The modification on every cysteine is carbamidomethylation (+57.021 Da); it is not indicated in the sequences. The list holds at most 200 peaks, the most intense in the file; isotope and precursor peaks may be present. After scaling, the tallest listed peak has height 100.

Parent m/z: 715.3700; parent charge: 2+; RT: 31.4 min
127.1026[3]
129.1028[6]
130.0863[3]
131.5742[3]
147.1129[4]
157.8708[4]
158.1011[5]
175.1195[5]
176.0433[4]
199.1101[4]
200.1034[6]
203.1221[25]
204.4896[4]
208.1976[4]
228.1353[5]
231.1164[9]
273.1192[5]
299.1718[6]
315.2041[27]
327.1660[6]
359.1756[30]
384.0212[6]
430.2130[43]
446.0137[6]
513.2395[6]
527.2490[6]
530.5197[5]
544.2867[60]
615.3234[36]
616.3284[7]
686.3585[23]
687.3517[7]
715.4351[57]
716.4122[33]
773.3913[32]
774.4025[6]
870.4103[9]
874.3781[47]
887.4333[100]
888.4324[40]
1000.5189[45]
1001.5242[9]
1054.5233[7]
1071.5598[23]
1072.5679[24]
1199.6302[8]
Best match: MVQAINSAAPTGGGR, 99%
Modifications: none
Elemental formula: C58H100N20O20S
Theoretical neutral mass: 1428.7143 Da
Precursor error: +7.8 ppm
Matched intensity: 69%
Backbone bonds with an ion: 9 of 14
Source protein: SPARC-related modular calcium-binding protein 1 (SMOC1, Q9H4F8)
Position in protein: 335-349
Protein's organism: Homo sapiens
Stretches of unproven order: M1-V2, P10-G14
Identified fragments: 175.1195 (y1); 199.1101 (internal PT); 200.1034 (internal QA); 203.1221 (a2); 228.1353 (internal VQ); 231.1164 (b2); 273.1192 (internal NSA); 299.1718 (internal VQA); 327.1660 (internal SAAP); 359.1756 (b3); 430.2130 (b4); 544.2867 (y6); 615.3234 (y7); 616.3284 (y7 iso1); 686.3585 (y8); 773.3913 (y9); 870.4103 (y10-NH3); 887.4333 (y10); 888.4324 (y10 iso1); 1000.5189 (y11); 1001.5242 (y11 iso1); 1054.5233 (y12-NH3); 1071.5598 (y12); 1072.5679 (y12 iso1)

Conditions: The biological material was derived from Homo sapiens. Fragmentation | HCD.